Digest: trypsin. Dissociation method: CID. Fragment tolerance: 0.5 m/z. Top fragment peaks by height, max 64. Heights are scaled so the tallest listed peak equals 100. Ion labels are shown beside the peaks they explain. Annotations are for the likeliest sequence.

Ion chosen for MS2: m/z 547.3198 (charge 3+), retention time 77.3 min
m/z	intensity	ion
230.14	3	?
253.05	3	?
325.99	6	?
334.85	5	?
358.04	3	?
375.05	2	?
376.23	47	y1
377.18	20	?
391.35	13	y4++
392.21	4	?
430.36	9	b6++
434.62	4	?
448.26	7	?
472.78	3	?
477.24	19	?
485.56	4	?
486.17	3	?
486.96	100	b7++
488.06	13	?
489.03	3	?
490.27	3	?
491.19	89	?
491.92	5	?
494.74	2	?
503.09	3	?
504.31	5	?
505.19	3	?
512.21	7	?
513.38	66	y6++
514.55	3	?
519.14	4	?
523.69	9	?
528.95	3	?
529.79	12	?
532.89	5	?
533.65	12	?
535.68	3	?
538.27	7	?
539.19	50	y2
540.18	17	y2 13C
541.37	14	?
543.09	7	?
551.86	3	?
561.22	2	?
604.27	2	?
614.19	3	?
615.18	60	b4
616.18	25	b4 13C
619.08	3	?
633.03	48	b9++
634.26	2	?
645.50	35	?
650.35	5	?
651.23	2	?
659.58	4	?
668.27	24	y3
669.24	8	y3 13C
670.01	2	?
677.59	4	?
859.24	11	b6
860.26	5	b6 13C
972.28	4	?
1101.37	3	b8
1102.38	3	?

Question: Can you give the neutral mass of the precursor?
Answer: Neutral mass = 3 × (m/z − 1.00728) = 1638.938 Da.

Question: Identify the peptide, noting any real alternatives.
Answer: [TMT6plex]-SQGIPFLEYK[TMT6plex], probability 0.99

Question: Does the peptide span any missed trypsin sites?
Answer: Zero.

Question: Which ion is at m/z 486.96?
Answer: You are looking at b7++ at m/z 486.96, which corresponds to the first 7 residues (SQGIPFL), charge 2+.